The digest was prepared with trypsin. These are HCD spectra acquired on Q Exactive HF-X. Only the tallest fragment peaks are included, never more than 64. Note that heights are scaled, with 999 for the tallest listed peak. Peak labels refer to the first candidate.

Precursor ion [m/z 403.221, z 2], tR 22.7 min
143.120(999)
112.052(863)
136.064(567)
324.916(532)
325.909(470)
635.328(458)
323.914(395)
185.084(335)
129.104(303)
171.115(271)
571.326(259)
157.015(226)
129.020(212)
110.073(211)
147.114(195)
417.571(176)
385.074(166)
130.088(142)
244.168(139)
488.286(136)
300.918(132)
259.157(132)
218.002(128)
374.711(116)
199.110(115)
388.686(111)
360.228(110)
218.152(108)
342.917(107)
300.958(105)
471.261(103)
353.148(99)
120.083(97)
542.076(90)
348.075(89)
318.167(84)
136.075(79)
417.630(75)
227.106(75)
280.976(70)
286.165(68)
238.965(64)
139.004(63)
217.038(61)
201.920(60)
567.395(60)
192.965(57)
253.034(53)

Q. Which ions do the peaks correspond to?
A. 129.104: y1-H2O | 130.088: y1-NH3 | 143.120: a2 | 147.114: y1 | 171.115: b2 | 218.152: y2 | 286.165: y6-CH4SO^2 | 318.167: y6^2 | 360.228: y4 | 374.711: y7^2 | 471.261: y5-NH3 | 488.286: y5 | 571.326: y6-CH4SO | 635.328: y6

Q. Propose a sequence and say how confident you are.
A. GLM(+15.99)QAAAK (prob. 0.99)